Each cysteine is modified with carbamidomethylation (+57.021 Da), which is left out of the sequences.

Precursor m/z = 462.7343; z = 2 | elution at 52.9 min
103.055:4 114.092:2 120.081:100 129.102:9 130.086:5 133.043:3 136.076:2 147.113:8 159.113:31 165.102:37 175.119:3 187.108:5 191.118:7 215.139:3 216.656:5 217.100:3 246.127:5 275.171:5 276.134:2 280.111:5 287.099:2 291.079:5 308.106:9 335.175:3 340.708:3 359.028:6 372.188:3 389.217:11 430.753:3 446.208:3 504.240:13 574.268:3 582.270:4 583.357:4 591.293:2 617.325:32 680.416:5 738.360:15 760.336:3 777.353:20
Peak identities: 147.113 -> y1, 335.175 -> y3, 591.293 -> y5, 738.360 -> y6, 187.108 -> b2, 129.102 -> y1-H2O, 130.086 -> y1-NH3, 446.208 -> y4-NH3, 574.268 -> y5-NH3, 159.113 -> a2, 276.134 -> int(FQ), 120.081 -> immonium F
Candidate peptides:
#1 SVFQQGMK (70%)
#2 something else (30%)
Observed mass: 923.454 Da

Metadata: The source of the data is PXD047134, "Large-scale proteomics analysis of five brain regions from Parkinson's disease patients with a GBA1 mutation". Species: Homo sapiens. Non-targeted proteomics of post-mortem brain tissue from Parkinson's disease patients with a GBA1 mutation, idiopathic Parkinson's disease patients and matched controls. The study asks how protein levels and pathways differ between these groups across five brain regions. The sample: material: brain tissue; clinical group: idiopathic Parkinson's disease. The digesting enzyme was trypsin. Fragment spectra were generated by HCD and measured on Q Exactive HF.